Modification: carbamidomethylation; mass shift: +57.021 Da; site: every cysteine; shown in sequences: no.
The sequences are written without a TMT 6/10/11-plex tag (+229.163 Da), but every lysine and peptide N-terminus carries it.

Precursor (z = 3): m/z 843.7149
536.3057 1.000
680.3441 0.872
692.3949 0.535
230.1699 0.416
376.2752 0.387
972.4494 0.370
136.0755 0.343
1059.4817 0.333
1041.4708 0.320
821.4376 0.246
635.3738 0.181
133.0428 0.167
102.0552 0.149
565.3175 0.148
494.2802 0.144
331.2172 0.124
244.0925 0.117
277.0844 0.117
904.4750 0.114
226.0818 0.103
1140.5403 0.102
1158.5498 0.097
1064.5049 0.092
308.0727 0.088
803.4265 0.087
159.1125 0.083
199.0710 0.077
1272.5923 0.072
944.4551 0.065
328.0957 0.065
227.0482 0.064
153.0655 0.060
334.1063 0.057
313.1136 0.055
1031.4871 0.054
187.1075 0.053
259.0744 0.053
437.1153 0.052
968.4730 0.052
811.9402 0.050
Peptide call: TYADYESVNECM[Oxidation]EGVCK
Match confidence: 0.99
PTMs: oxidation on M12
Formula: C100[13C]8H167N23[15N]2O38S3
Share of listed intensity explained: 95%
Cleavages seen: 14 of 16
Source protein: Enhancer of rudimentary homolog (Erh, P84089)
Location: 18-34
Taxon: Mus musculus
Neutral mass: 2528.123 Da
Residues whose order the peaks leave open: Y5-E6, E10-C11
Matched peaks: imm E = 102.0552; imm C(cam) = 133.0428; imm Y = 136.0755; int(SV-CO) = 159.1125; int(SV) = 187.1075; int(NE-H2O) = 226.0818; whole tag = 230.1699; int(NE) = 244.0925; int(M[Oxidation]E-H2O) = 259.0744; int(M[Oxidation]E) = 277.0844; int(CM[Oxidation]) = 308.0727; b1 = 331.2172; int(M[Oxidation]EG) = 334.1063; y1 = 376.2752; int(ECM[Oxidation]) = 437.1153; b2 = 494.2802; y2 = 536.3057; b3 = 565.3175; y3 = 635.3738; b4 = 680.3441; y4 = 692.3949; y5-H2O = 803.4265; y5 = 821.4376; y6-CH4SO = 904.4750; a6 = 944.4551; y6 = 968.4730; b6 = 972.4494; a7 = 1031.4871; b7-H2O = 1041.4708; b7 = 1059.4817; y7-CH4SO = 1064.5049; b8-H2O = 1140.5403; b8 = 1158.5498; b9 = 1272.5923

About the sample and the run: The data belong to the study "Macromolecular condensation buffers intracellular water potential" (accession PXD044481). Species: Mus musculus. Sample details: material: primary lung fibroblasts; tmt channels: control, hypoosmotic, hyperosmotic, low temperature, high temperature (duplicates) mixed in one run. Digested with trypsin. Recorded with HCD fragmentation (instrument: Q Exactive).